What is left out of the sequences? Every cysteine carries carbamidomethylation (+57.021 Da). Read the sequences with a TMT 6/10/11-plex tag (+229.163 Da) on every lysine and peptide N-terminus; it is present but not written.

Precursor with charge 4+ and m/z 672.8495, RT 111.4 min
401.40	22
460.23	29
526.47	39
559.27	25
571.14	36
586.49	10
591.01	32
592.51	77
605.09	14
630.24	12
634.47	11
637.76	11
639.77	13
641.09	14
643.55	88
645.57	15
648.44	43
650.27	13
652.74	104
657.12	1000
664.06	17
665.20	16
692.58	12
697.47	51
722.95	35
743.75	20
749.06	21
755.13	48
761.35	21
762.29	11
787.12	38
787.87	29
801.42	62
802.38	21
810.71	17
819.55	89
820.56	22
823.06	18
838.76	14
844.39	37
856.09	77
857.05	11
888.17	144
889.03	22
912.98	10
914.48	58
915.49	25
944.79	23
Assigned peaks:
b2+	460.23
b3+	559.27
b12+++	643.55
b9++	648.44
y10++	697.47
y11++	755.13
y7+	761.35
y7+ iso1	762.29
b5+	801.42
b5+ iso1	802.38
y12++	819.55
y13++	888.17
b6+	914.48
b6+ iso1	915.49
Matches:
#1 TEVNQIHEDCKDM[Oxidation]GLLVGR - very high, 99%
Error: -3.3 ppm
Cleavages seen: 8 of 18
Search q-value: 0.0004
Protein's organism: Rattus norvegicus
Neutral mass: 2687.369 Da

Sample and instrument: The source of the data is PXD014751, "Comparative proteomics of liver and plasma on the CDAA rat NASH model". Sample: Rattus norvegicus. Sample details: strain: Han Wistar (RjHan:WI); time: 12 weeks on diet; diet: CDAA and CSAA animals mixed in one TMT plex. Proteins were proteolysed with trypsin. These are CID spectra acquired on Orbitrap Fusion Lumos. Fragment m/z values are accurate only to about 0.5.